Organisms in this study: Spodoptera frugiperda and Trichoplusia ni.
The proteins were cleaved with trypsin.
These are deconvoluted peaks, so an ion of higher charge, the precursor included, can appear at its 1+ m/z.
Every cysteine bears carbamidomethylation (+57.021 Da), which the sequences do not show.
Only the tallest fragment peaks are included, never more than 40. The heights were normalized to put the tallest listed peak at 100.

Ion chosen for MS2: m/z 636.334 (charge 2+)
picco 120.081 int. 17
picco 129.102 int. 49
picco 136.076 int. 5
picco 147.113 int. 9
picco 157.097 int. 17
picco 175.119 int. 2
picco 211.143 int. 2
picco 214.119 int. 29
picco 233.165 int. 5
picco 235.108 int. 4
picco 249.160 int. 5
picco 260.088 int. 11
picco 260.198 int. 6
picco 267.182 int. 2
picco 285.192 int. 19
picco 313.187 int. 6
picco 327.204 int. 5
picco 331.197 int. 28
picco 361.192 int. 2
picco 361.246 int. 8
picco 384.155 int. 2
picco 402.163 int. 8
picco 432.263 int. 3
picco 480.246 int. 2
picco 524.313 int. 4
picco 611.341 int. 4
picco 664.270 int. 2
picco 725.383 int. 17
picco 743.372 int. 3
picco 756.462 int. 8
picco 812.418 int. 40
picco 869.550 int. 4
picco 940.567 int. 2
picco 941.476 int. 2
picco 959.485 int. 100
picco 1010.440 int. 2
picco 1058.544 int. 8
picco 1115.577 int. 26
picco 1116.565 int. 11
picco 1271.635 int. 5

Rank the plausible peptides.
GVGVFSNSYTIK
Conf.: high
Alternatives: none close

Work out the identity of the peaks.
120.081  immonium F
129.102  a2
136.076  immonium Y
147.113  y1
157.097  b2
214.119  b3
235.108  FS internal
260.198  y2
285.192  a4
313.187  b4
361.246  y3
480.246  y8++
524.313  y4
611.341  y5
725.383  y6
812.418  y7
941.476  y8-H2O
959.485  y8
1058.544  y9
1115.577  y10

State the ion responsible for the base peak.
What appears at m/z 959.485 is y8, namely the last 8 residues (FSNSYTIK), charge 1+.

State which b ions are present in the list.
b2, b3 and b4.

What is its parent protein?
Hemolin (LOC113508005, A0A7E5X0Q0, Trichoplusia ni), residues 781 to 792.

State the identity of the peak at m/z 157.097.
m/z: 157.097 | Ion: b2 | Description: the first 2 residues (GV), charge 1+